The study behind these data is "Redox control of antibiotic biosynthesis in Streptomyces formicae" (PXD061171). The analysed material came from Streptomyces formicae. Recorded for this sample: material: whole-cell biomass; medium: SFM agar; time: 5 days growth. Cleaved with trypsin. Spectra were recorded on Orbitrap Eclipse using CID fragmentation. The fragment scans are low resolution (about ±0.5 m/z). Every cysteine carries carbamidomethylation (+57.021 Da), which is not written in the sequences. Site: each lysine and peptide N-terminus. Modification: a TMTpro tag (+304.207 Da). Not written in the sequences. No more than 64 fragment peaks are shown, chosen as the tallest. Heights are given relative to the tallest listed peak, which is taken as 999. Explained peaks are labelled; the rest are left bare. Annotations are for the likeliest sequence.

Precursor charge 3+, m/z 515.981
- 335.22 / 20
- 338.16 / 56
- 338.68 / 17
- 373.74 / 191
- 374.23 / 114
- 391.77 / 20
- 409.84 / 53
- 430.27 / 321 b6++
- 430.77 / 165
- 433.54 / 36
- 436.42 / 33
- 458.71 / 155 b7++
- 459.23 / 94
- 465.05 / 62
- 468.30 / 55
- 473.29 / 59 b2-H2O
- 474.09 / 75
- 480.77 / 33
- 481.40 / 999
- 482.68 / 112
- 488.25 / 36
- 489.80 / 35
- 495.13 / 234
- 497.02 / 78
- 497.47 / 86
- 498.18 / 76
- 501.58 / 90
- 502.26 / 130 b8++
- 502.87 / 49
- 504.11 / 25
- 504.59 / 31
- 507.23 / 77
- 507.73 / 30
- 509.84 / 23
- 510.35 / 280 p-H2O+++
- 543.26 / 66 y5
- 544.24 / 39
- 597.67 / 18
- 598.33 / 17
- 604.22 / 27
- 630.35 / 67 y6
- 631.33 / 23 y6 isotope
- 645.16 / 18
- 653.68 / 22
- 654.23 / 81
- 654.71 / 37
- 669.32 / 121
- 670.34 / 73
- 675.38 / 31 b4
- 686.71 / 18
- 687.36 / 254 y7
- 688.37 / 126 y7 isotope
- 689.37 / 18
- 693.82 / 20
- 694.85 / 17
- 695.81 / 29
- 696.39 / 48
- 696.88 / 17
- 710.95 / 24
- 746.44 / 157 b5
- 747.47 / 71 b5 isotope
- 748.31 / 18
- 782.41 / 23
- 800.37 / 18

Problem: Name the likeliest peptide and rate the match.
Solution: SVLAALGSPTAVR
Reliability: 0.99

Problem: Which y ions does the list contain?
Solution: y5, y6 and y7.

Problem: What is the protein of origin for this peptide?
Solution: Uncharacterized protein (KY5_1105, A0A291Q3M8), residues 15 to 27.